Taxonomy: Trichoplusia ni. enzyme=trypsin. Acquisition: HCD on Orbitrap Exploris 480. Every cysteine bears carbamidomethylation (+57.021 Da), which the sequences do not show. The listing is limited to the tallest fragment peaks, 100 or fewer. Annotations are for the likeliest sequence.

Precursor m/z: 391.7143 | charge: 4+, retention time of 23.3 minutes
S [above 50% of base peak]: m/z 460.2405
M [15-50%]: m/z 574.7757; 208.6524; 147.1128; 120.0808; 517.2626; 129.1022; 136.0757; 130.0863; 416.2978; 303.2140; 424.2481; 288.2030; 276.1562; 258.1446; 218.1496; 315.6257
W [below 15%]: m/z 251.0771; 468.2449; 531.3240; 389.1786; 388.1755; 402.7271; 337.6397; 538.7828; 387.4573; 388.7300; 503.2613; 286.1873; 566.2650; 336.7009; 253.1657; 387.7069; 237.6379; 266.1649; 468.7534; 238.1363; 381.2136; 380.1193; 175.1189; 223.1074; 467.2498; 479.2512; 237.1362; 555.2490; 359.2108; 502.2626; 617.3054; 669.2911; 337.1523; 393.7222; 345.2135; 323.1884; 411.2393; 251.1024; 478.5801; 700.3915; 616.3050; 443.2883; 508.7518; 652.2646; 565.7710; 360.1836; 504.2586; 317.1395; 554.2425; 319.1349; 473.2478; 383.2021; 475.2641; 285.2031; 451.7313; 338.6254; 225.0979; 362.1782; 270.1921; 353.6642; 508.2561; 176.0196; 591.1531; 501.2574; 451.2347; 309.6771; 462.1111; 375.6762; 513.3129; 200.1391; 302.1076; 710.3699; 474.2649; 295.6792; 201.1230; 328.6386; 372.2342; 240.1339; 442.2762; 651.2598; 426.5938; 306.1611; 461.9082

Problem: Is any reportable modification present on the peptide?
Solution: No, there is none to report.

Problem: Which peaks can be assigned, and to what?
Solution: 147.1128 (y1) | 303.2140 (y2) | 416.2978 (y3) | 208.6524 (y3^2) | 323.1884 (y5^2) | 309.6771 (b5^2) | 359.2108 (b6^2) | 402.7271 (b7^2) | 460.2405 (b8^2) | 517.2626 (b9^2) | 574.7757 (b10^2) | 473.2478 (b12^3) | 129.1022 (y1-H2O) | 130.0863 (y1-NH3) | 285.2031 (y2-H2O) | 286.1873 (y2-NH3) | 200.1391 (y3-NH3^2) | 513.3129 (y4-H2O) | 700.3915 (b6-NH3) | 393.7222 (b7-H2O^2) | 451.2347 (b8-H2O^2) | 451.7313 (b8-NH3^2) | 508.2561 (b9-H2O^2) | 508.7518 (b9-NH3^2) | 565.7710 (b10-H2O^2) | 566.2650 (b10-NH3^2) | 387.4573 (parent-NH3^4) | 270.1921 (int(IR)) | 120.0808 (imm F) | 387.7069 (parent-NH3^4 13C)

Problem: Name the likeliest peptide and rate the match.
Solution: FARRSVSDNDIRK (prob. 0.99)

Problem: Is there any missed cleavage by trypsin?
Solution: Cleavage was missed after R3, R4 and R12, for a total of 3.

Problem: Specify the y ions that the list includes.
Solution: y1, y2, y3 and y5.